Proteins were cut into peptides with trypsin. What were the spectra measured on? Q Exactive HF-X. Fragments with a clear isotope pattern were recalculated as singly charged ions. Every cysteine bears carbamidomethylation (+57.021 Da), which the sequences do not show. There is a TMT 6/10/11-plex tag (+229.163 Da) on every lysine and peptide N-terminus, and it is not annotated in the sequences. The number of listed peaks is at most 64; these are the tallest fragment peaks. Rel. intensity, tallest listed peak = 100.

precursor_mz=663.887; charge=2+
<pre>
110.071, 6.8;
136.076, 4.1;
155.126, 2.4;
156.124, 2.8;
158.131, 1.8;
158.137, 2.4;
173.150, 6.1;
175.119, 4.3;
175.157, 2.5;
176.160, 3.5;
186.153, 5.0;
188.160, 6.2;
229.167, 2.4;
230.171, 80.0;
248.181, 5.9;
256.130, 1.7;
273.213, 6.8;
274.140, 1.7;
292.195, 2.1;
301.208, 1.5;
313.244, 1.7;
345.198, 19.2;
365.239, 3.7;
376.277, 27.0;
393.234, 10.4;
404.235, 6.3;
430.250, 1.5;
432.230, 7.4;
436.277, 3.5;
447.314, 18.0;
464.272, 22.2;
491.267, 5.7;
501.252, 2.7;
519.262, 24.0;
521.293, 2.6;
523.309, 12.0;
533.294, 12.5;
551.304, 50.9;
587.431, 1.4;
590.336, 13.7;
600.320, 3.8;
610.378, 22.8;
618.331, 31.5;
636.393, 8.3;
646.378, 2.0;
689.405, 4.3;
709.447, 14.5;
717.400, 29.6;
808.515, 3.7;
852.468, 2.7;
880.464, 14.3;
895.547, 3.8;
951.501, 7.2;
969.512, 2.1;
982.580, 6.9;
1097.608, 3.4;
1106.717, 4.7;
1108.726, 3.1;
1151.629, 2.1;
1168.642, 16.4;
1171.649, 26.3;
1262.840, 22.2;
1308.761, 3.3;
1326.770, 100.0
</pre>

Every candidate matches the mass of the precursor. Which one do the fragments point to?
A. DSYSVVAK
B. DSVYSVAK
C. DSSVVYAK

C - DSSVVYAK. Matches among the b and y ions: 8 for A, 8 for B and 14 for C.

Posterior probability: 0.99
Interpreted peaks:
136.076 Imm-Y
230.171 tag ion
256.130 internal SSV-H2O
274.140 internal SSV
345.198 b1
376.277 y1
404.235 a2
432.230 b2
447.314 y2
491.267 a3
501.252 b3-H2O
519.262 b3
590.336 a4
600.320 b4-H2O
610.378 y3
618.331 b4
689.405 a5
709.447 y4
717.400 b5
808.515 y5
852.468 a6
880.464 b6
895.547 y6
951.501 b7
982.580 y7
1326.770 parent